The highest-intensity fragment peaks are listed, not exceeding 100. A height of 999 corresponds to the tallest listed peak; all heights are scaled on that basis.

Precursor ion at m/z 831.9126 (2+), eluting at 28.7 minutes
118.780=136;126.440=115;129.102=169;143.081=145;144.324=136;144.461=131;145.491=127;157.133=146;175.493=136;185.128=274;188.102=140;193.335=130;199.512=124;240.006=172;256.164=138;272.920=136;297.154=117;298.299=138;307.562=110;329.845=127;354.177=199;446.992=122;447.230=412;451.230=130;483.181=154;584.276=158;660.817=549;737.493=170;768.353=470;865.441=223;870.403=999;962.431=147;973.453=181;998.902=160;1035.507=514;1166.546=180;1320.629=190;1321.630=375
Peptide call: ALASPGPAQPNPDGSQR [strong]
Chemical formula: C69H111N23O25; Theoretical neutral mass: 1661.8121 Da; Share of listed intensity explained: 41%; Protein's organism: Sparus aurata; Order taken from the database: A1-L2, P5-G6, P7-Q9, P10-D13, G14-R17
Assigned peaks:
447.230 y4
870.403 y8
1166.546 y11
1320.629 y13
660.817 y13++
185.128 b2
256.164 b3
157.133 a2
297.154 internal PAQ
354.177 internal GPAQ
451.230 internal PGPAQ

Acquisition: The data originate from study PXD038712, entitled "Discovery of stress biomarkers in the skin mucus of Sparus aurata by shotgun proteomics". Origin (species): Sparus aurata. The sample: material: skin mucus; treatment: hypoxia. The proteins had been digested by trypsin. Run on Q Exactive.